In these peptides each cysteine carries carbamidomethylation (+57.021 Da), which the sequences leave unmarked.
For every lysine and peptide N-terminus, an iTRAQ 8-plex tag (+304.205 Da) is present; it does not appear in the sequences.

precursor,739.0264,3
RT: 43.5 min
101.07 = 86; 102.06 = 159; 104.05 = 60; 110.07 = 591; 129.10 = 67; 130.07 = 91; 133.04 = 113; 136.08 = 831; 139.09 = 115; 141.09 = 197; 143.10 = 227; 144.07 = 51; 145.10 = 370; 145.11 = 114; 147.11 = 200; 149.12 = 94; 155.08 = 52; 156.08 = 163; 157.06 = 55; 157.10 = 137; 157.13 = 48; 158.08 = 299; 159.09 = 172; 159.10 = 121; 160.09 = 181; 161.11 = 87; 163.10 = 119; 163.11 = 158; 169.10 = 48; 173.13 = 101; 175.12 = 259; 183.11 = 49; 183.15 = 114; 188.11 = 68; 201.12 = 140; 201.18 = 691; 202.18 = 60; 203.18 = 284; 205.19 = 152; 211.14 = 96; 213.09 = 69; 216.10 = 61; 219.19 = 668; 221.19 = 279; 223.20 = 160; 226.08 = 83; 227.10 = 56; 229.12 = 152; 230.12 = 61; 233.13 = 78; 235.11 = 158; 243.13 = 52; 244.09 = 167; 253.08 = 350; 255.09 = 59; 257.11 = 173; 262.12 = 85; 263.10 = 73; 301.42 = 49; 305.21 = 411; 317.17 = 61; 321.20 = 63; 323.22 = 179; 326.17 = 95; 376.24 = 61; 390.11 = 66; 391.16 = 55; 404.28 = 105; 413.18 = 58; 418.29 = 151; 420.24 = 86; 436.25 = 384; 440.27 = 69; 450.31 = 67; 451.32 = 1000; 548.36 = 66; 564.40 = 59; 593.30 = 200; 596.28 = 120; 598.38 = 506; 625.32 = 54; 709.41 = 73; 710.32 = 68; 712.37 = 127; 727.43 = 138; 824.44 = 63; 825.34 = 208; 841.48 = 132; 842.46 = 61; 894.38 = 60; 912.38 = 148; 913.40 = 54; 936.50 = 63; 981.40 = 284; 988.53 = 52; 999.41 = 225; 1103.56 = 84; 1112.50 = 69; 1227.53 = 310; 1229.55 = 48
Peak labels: y1 = 451.32, y2 = 598.38, y3 = 727.43, y4 = 841.48, y5 = 988.53, y6 = 1103.56, b1 = 436.25, b2 = 596.28, b3 = 710.32, b4 = 825.34, b5 = 912.38, b6 = 999.41, b7 = 1112.50, b8 = 1227.53, y3-18 = 709.41, y4-17 = 824.44, b5-18 = 894.38, b6-18 = 981.40, int. CND = 390.11, int. FNE = 391.16, immonium E = 102.06, immonium M = 104.05, immonium C(cam) = 133.04
Rank 1: MCNDSSIDFNEFK (99%)
Modifications: only the fixed ones
Molecular formula: C81[13C]14H147N23[15N]2O31S2
Calculated monoisotopic mass: 2214.0547 Da
Mass error: +1.2 ppm
Share of listed intensity explained: 27%
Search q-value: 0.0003
Measured neutral mass: 2214.057 Da
Termini: one end was not made by the enzyme
Order not shown by the fragments: none

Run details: The specimen is from Penaeus vannamei. The peptides come from proteins digested with trypsin. The data come from Q Exactive HF.